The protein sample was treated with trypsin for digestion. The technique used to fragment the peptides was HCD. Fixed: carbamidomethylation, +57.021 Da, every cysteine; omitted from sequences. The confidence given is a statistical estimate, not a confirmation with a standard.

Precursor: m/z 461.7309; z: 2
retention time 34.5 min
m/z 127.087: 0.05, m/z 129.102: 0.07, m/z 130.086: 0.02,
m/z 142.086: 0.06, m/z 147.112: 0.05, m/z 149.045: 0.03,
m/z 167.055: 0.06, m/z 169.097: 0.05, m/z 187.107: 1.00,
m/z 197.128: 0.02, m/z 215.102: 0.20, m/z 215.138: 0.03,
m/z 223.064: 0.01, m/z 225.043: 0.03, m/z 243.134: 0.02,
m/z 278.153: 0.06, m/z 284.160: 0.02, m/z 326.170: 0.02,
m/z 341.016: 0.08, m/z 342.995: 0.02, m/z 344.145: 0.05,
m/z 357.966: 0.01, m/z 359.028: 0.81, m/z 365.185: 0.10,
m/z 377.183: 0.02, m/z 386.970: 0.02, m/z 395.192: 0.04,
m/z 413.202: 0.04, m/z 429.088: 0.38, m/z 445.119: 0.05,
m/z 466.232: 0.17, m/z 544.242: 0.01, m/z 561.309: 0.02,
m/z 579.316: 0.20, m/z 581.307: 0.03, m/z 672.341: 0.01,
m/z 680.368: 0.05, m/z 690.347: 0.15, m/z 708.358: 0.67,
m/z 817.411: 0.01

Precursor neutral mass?
921.447 Da, calculated as (m/z − 1.00728) × 2.

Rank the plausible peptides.
DVELTSMK
Confidence: 99%
Other candidates: none

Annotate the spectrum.
a(2) at 187.107 | y(6) at 708.358 | b(2) at 215.102 | y(5) at 579.316 | y(4) at 466.232 | y(6)-H2O at 690.347 | y(3) at 365.185 | y(1)-H2O at 129.102 | y(2) at 278.153 | b(3) at 344.145 | y(1) at 147.112 | int. LT at 215.138 | y(1)-NH3 at 130.086 | int. LT-H2O at 197.128 | y(5)-H2O at 561.309 | int. EL at 243.134

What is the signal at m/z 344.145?
That's b(3) at m/z 344.145, in other words the first 3 residues (DVE), charge 1+.

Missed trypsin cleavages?
No site was missed.

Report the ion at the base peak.
The peak at m/z 187.107 is the ion a(2), which here means the first 2 residues (DV), charge 1+, minus CO.

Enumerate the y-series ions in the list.
y1, y2, y3, y4, y5 and y6.